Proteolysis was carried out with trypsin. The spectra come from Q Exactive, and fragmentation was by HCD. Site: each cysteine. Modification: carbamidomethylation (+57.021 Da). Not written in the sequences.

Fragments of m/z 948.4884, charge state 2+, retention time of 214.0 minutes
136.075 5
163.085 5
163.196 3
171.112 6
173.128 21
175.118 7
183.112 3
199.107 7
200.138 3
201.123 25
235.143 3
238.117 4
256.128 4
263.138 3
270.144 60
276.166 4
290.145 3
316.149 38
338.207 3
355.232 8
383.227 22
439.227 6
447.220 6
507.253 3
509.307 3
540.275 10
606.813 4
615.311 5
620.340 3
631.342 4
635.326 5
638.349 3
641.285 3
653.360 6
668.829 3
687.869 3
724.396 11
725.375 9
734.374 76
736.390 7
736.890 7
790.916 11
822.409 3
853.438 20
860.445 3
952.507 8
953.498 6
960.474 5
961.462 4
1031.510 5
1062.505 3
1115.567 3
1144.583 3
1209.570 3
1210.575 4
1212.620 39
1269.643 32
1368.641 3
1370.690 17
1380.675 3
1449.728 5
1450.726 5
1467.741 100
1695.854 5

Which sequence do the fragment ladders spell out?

A precursor at m/z 948.4884 with charge 2+ means a neutral mass of 1894.962 Da.

y ladder (C-terminus first), start = water + proton (19.018):
y1 175.118: +156.100 = R
y2 276.166: +101.048 = T
y3 439.227: +163.061 = Y
y4 540.275: +101.048 = T
y5 653.360: +113.085 = L/I
y6 724.396: +71.036 = A
y7 853.438: +129.042 = E
y8 952.507: +99.069 = V
y9 1115.567: +163.060 = Y
y10 1212.620: +97.053 = P
y11 1269.643: +57.023 = G
y12 1370.690: +101.047 = T
y13 1467.741: +97.051 = P
y15 1695.854: +228.113 = a mass that would fit D + L/I, or E + V, or M + P
Between the last y ion and the whole peptide (MH+): 200.12 = a mass that would fit L/I + S, or T + V

Take a proton (1.007) as the start and read the b series from the N-terminus:
b2 201.123: +200.116 = a mass that would fit L/I + S, or T + V
b3 316.149: +115.026 = tentatively D

The complement of y 1467.741 lies 113.09 from b 316.149: L/I

Together the steps give [gap 200.116][gap 115.026]LPTGPYVEALTYTR, with each open stretch written as its mass. Read L as L or I.

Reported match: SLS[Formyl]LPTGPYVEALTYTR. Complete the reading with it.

Gap 200.116 -> SL (200.116)
Gap 115.026 -> S[Formyl] (115.027)
The whole peptide comes to 1894.968 Da, against 1894.962 measured.

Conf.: 90%
Fragment assignments: 175.118 (y1) | 276.166 (y2) | 439.227 (y3) | 540.275 (y4) | 653.360 (y5) | 724.396 (y6) | 853.438 (y7) | 952.507 (y8) | 1115.567 (y9) | 1212.620 (y10) | 606.813 (y10^2) | 1269.643 (y11) | 635.326 (y11^2) | 1370.690 (y12) | 1467.741 (y13) | 734.374 (y13^2) | 790.916 (y14^2) | 1695.854 (y15) | 201.123 (b2) | 316.149 (b3) | 1449.728 (y13-H2O) | 1450.726 (y13-NH3) | 725.375 (y13-H2O^2) | 183.112 (b2-H2O) | 173.128 (a2) | 171.112 (internal PT-CO) | 199.107 (internal PT) | 235.143 (internal YV-CO) | 238.117 (internal PTG-H2O) | 256.128 (internal PTG) | 263.138 (internal YV) | 615.311 (internal PTGPYV) | 136.075 (imm(Y))